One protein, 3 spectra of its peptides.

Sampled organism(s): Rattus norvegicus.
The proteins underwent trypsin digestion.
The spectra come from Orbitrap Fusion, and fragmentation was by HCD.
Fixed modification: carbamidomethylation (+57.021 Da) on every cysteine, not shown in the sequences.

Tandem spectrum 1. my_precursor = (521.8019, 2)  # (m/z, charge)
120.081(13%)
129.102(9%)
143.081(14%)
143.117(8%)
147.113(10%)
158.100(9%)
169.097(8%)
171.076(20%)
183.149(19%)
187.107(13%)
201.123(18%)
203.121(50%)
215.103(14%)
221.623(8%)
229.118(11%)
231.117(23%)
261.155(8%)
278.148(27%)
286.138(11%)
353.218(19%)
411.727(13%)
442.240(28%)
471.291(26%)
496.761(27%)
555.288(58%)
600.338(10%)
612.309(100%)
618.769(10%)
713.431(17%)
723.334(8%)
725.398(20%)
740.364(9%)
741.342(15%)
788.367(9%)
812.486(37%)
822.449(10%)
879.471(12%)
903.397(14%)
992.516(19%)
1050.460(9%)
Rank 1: MVVLEPLNK, probability 99%
Annotated peaks: 129.102 is y1-H2O, 147.113 is y1, 203.121 is a2, 231.117 is b2, 261.155 is y2, 471.291 is y4, 600.338 is y5, 713.431 is y6, 812.486 is y7, 879.471 is b8-NH3

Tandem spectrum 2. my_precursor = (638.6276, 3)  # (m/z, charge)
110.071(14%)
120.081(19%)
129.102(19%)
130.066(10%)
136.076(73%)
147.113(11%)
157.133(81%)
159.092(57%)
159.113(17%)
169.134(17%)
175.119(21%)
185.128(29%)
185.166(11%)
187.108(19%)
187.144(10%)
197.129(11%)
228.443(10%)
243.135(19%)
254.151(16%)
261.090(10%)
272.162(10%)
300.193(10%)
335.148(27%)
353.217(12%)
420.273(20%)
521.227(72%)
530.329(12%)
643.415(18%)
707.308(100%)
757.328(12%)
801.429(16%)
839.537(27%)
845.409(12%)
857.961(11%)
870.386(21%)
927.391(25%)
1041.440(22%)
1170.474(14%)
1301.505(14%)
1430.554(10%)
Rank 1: AISVLEMENGYWWCR, probability 99%
Annotated peaks: 136.076 is immonium Y, 157.133 is a2, 159.092 is immonium W, 159.113 is internal-SV-CO, 175.119 is y1, 185.128 is b2, 187.108 is internal-SV, 243.135 is internal-LE, 254.151 is b3-H2O, 261.090 is internal-EM, 272.162 is b3, 300.193 is internal-ISV, 335.148 is y2, 353.217 is b4-H2O, 521.227 is y3, 707.308 is y4, 927.391 is y6, 1041.440 is y7, 1170.474 is y8, 1301.505 is y9, 1430.554 is y10

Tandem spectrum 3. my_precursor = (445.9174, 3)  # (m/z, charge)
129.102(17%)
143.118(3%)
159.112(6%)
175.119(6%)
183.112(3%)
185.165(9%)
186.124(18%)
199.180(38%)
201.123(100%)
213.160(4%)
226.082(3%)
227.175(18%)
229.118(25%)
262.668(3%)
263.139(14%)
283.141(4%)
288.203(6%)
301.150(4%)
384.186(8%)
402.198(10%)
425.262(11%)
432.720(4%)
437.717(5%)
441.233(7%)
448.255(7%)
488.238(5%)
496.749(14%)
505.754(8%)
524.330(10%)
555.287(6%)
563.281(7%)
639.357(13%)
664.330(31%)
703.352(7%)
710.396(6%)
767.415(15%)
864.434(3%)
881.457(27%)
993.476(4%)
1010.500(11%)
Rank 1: LLVENGADVHLR, probability 99%
Annotated peaks: 175.119 is y1, 185.165 is internal-LV-CO, 199.180 is a2, 201.123 is internal-VE-CO, 213.160 is internal-LV, 227.175 is b2, 229.118 is internal-VE, 262.668 is y4++, 288.203 is y2, 425.262 is y3, 432.720 is y8-NH3++, 441.233 is y8++, 496.749 is y9-H2O++, 505.754 is y9++, 524.330 is y4, 555.287 is y10++, 639.357 is y5, 710.396 is y6, 767.415 is y7, 864.434 is y8-NH3, 881.457 is y8, 993.476 is y9-NH3, 1010.500 is y9

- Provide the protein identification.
  Transient receptor potential cation channel subfamily V member 2 (Trpv2, Q9WUD2).

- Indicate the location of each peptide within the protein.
  LLVENGADVHLR (182-193), MVVLEPLNK (372-380), AISVLEMENGYWWCR (665-679).

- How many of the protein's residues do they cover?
  Sequence coverage is 5% (36 of 761 residues).